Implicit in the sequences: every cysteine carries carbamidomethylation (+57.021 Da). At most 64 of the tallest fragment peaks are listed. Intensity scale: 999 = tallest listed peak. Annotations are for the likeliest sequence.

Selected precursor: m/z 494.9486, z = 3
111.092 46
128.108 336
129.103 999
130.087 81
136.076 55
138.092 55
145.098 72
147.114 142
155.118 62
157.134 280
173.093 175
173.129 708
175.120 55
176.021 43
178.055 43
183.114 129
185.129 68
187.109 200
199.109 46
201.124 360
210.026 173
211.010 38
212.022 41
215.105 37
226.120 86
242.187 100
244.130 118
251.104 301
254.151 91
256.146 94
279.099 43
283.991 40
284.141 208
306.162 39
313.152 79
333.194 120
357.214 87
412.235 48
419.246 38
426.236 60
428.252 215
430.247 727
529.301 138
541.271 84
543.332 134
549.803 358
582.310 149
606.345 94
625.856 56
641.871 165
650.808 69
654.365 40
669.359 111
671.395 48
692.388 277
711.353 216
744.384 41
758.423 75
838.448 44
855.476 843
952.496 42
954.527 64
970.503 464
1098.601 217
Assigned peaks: 147.114 is y_1 | 333.194 is y_2 | 430.247 is y_3 | 543.332 is y_4 | 671.395 is y_5 | 758.423 is y_6 | 855.476 is y_7 | 970.503 is y_8 | 1098.601 is y_9 | 549.803 is y_9++ | 606.345 is y_10++ | 692.388 is y_12++ | 201.124 is b_2 | 129.103 is y_1-H2O | 130.087 is y_1-NH3 | 412.235 is y_3-H2O | 654.365 is y_5-NH3 | 838.448 is y_7-NH3 | 952.496 is y_8-H2O | 183.114 is b_2-H2O | 254.151 is b_3-H2O | 173.129 is a_2 | 145.098 is internal TA-CO | 157.134 is internal AI-CO | 173.093 is internal TA | 185.129 is internal AI | 242.187 is internal IK | 244.130 is internal KD | 256.146 is internal PW-CO | 284.141 is internal PW | 313.152 is internal PSQ | 357.214 is internal IKD | 426.236 is internal PSQL | 428.252 is internal AIKD
Possible peptides: {"VTAIKDPSQLPWK": "near certain, 99%"}
Mods: none
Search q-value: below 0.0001

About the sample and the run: The proteins had been digested by trypsin. Instrument = Q Exactive.